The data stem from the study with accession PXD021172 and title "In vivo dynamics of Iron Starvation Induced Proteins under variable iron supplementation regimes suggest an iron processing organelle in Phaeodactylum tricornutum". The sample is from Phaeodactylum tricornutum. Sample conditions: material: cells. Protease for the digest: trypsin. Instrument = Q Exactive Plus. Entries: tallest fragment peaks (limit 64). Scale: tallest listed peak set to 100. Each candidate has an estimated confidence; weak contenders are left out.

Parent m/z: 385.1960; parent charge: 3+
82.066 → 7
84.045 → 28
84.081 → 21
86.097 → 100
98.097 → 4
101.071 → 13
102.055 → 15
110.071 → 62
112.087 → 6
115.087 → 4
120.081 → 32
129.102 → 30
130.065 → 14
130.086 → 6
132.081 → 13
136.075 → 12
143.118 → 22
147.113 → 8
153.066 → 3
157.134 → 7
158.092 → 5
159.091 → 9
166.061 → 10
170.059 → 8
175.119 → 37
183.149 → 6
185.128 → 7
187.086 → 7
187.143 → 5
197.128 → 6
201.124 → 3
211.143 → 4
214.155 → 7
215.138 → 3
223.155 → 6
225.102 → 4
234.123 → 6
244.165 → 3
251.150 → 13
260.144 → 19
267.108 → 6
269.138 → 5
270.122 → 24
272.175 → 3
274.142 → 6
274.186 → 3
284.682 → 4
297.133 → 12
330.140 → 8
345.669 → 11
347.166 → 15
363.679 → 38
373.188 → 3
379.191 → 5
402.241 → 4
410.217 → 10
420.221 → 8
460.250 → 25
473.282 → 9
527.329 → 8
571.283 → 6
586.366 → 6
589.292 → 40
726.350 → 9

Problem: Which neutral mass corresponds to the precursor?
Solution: A neutral mass of 1152.566 Da follows from (m/z − 1.00728) × 3.

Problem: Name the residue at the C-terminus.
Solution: Residue: arginine (R).

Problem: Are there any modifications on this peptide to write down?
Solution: Yes, it carries carbamidomethylation on D7.

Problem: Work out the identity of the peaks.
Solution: 86.097 [Imm-L/I], 110.071 [Imm-H], 589.292 [y4], 363.679 [y5(2+)], 175.119 [y1], 84.045 [Imm-E-H2O], 460.250 [y3], 347.166 [y2], 102.055 [Imm-E], 251.150 [LH internal], 101.071 [a1], 297.133 [b2-H2O], 410.217 [b3-H2O], 726.350 [y5], 159.091 [Imm-W], 330.140 [y2-NH3], 420.221 [y6(2+)], 571.283 [y4-H2O], 112.087 [Imm-R-NH3], 274.142 [b4-H2O(2+)], 223.155 [LH-CO internal], 267.108 [HE internal], 158.092 [y1-NH3], 379.191 [prec-H2O(3+)]

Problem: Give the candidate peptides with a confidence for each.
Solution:
* QWLHEID[Carbamidomethyl]R 0.90

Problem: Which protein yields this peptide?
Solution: Uncharacterized protein (PTTT1_LOCUS22837, A0A8J9S6A1), residues 56 to 63.

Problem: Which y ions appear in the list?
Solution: y1, y2, y3, y4, y5 and y6.

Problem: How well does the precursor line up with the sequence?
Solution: The computed m/z is 385.1965; the error is therefore -1.2 ppm.